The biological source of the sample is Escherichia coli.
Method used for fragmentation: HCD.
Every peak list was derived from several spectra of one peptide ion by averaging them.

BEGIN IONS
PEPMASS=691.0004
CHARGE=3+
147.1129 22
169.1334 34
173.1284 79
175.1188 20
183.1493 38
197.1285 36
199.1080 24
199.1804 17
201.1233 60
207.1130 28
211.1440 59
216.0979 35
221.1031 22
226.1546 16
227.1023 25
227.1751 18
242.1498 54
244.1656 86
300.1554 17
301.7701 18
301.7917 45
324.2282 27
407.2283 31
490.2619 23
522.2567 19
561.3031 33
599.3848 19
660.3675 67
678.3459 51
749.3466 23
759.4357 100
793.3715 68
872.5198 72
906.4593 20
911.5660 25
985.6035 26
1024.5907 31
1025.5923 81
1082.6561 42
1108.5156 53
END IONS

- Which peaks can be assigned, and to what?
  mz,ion
147.11,y1
244.17,y2
407.23,y3
522.26,y4
678.35,y6
793.37,y7
906.46,y8
1108.52,y10
201.12,b2
226.15,y2-H2O
749.35,b7-H2O
173.13,a2

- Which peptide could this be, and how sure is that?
  SLSQYTSPVSDLDGVDYPK
Certainty: 0.99
Competing matches: none close

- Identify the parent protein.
  Protein/nucleic acid deglycase 1 (hchA, P31658), residues 25 to 43.

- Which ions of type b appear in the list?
  b2.

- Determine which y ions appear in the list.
  y1, y2, y3, y4, y6, y7, y8 and y10.